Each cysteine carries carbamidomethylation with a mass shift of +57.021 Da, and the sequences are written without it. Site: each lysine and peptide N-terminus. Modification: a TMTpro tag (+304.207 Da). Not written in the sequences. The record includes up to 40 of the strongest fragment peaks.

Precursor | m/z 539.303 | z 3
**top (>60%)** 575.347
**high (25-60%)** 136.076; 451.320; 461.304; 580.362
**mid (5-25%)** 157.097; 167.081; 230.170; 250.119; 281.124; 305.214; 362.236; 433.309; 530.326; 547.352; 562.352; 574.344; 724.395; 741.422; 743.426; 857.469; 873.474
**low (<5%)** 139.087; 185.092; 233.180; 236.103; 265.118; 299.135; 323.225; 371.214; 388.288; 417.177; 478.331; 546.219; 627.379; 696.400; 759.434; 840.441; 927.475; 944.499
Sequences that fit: {"GVNPSNYEK": "99%"}
Molecular formula: C59[13C]14H116N14[15N]4O22
Monoisotopic mass: 1614.8863 Da
Matched intensity: 85%
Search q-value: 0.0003
Source protein: ADP-ribosylhydrolase ARH1 (Adprh, Q02589)
Position in protein: 327-335
Taxon: Rattus norvegicus
Residues whose order the peaks leave open: none
Labelled peaks: [(575.347, "b3"), (451.320, "y1"), (580.362, "y2"), (461.304, "b2"), (136.076, "Imm-Y"), (362.236, "b1"), (743.426, "y3"), (857.469, "y4"), (433.309, "a2"), (741.422, "b5-H2O"), (873.474, "b6"), (547.352, "a3"), (305.214, "whole tag"), (562.352, "y2-H2O"), (167.081, "internal-PS-H2O"), (157.097, "internal-PS-CO"), (281.124, "internal-NPS-H2O"), (759.434, "b5"), (840.441, "y4-NH3"), (299.135, "internal-NPS"), (927.475, "y5-NH3"), (185.092, "internal-PS"), (944.499, "y5")]

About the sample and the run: Sample from Rattus norvegicus. Recorded for this sample: material: hippocampus; time: aged (70 weeks old at start); tmt mix: ethanol gavage and water gavage rats; fraction: 2. Digestion was done with trypsin. Instrument used: Q Exactive HF.